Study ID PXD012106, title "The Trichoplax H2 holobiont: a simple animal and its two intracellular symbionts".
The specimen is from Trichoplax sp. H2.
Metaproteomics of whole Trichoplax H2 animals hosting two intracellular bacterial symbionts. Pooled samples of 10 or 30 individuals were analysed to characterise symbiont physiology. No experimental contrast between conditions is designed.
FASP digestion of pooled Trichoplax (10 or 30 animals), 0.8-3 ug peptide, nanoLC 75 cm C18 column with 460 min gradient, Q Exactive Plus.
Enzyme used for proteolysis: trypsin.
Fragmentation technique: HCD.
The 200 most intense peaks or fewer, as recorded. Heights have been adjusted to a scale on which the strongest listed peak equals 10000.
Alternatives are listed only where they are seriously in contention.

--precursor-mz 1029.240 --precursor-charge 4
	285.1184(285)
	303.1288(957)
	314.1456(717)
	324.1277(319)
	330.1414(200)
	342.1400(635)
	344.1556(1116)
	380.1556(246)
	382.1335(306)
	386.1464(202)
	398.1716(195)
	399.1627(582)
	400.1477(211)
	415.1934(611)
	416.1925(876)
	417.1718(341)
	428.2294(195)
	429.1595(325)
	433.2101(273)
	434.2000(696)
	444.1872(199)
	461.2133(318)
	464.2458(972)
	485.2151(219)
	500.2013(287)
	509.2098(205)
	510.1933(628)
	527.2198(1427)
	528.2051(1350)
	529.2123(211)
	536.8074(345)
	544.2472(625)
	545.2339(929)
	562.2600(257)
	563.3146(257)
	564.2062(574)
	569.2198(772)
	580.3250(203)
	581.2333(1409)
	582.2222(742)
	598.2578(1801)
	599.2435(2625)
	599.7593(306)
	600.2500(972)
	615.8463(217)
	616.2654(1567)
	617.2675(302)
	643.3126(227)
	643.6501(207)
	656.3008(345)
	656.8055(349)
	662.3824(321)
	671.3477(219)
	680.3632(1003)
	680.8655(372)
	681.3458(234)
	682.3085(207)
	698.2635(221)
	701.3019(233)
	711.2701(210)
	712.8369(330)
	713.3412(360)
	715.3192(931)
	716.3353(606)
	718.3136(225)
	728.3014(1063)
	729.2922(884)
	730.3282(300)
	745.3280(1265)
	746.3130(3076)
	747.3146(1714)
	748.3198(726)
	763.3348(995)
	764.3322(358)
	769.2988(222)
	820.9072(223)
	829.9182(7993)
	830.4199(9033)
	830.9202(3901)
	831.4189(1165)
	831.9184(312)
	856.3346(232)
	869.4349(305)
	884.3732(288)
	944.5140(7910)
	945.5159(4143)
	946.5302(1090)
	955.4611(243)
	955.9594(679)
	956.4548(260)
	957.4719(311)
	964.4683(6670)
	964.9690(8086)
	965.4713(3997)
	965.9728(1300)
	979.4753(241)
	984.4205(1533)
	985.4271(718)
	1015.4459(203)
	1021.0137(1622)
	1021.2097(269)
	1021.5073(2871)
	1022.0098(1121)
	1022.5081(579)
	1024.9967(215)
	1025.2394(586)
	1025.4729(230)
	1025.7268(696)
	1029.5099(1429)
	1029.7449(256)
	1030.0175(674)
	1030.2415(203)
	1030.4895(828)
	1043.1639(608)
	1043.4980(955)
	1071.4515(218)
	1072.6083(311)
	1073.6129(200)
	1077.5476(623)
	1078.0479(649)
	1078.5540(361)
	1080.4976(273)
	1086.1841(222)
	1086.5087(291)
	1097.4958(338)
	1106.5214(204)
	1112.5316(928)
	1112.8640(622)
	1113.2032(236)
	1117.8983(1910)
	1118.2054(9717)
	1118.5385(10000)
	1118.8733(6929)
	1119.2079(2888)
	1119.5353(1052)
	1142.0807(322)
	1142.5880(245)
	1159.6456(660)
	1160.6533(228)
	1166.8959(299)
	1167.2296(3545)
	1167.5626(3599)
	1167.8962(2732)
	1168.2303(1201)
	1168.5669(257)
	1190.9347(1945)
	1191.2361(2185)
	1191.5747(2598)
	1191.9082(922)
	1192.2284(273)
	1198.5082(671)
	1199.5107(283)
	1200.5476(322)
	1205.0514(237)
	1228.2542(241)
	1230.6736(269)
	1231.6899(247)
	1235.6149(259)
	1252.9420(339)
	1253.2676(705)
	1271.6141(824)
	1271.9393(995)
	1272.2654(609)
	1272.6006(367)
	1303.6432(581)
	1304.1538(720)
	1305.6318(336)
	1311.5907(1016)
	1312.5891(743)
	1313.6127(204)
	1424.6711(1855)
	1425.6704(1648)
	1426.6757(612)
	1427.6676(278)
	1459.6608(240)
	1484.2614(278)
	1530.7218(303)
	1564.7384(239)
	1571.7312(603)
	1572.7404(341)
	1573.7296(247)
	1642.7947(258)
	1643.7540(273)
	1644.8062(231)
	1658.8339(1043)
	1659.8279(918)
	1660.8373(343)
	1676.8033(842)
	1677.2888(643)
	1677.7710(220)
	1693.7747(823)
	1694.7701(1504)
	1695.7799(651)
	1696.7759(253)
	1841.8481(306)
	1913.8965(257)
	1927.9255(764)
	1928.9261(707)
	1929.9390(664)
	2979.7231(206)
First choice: SNTGGQAFPQC(+57.02)VFDHWQILPGDPSDEASKPGQVVSTTR
How sure: 90%
Theoretical neutral mass: 4112.9287 Da
Matched intensity: 49%
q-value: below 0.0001
Protein match: Tr-type G domain-containing protein (TRIADDRAFT_37398, B3RSP1)
Observed mass: 4112.931 Da
Residues the ladder does not order: S1-T3, P9-Q17, P20-D22, P23-D25, P30-Q32, S35-R38
Peak assignments:
  464.2458 y4+
  563.3146 y5+ +V
  662.3824 y6+ +V
  944.5140 y9+ +PGQ
  1072.6083 y10+ +K
  536.8074 y10++
  1159.6456 y11+ +S
  580.3250 y11++
  1230.6736 y12+ +A
  615.8463 y12++
  680.3632 y13++ +E
  1658.8339 y16+ +PSD
  829.9182 y16++
  1927.9255 y19+ +PGD
  964.4683 y19++
  643.3126 y19+++
  1021.0137 y20++ +L
  1077.5476 y21++ +I
  1166.8959 y31+++
  303.1288 b3+ +SNT
  417.1718 b5+ +GG
  545.2339 b6+ +Q
  616.2654 b7+ +A
  763.3348 b8+ +F
  820.9072 y16-H2O++
  955.4611 y19-H2O++
  955.9594 y19-NH3++
  285.1184 b3-H2O+
  342.1400 b4-H2O+
  399.1627 b5-H2O+
  400.1477 b5-NH3+
  527.2198 b6-H2O+
  528.2051 b6-NH3+
  598.2578 b7-H2O+
  599.2435 b7-NH3+
  745.3280 b8-H2O+
  746.3130 b8-NH3+
  1311.5907 b24-H2O++
  314.1456 int. GGQA
  330.1414 int. NTGG
  344.1556 int. TGGQ
  386.1464 int. PQC(+57.02)
  428.2294 int. WQI
  429.1595 int. PSDE
  485.2151 int. PQC(+57.02)V
  500.2013 int. PSDEA
  569.2198 int. PGDPSD
  747.3146 int. PQC(+57.02)VFD
  529.2123 b6-NH3+ isotope
  600.2500 b7-NH3+ isotope
  617.2675 b7+ isotope
  643.6501 y19+++ isotope
  680.8655 y13++ isotope
  748.3198 int. PQC(+57.02)VFD isotope
  764.3322 b8+ isotope
  830.4199 y16++ isotope
  830.9202 y16++ 2nd isotope
  831.4189 y16++ 3rd isotope
  945.5159 y9+ isotope
  956.4548 y19-NH3++ isotope
  964.9690 y19++ isotope
  965.4713 y19++ 2nd isotope
  965.9728 y19++ 3rd isotope
  1021.5073 y20++ isotope
  1022.0098 y20++ 2nd isotope
  1022.5081 y20++ 3rd isotope
  1073.6129 y10+ isotope
  1078.0479 y21++ isotope
  1078.5540 y21++ 2nd isotope
  1160.6533 y11+ isotope
  1659.8279 y16+ isotope
  1660.8373 y16+ 2nd isotope
  1928.9261 y19+ isotope
  1929.9390 y19+ 2nd isotope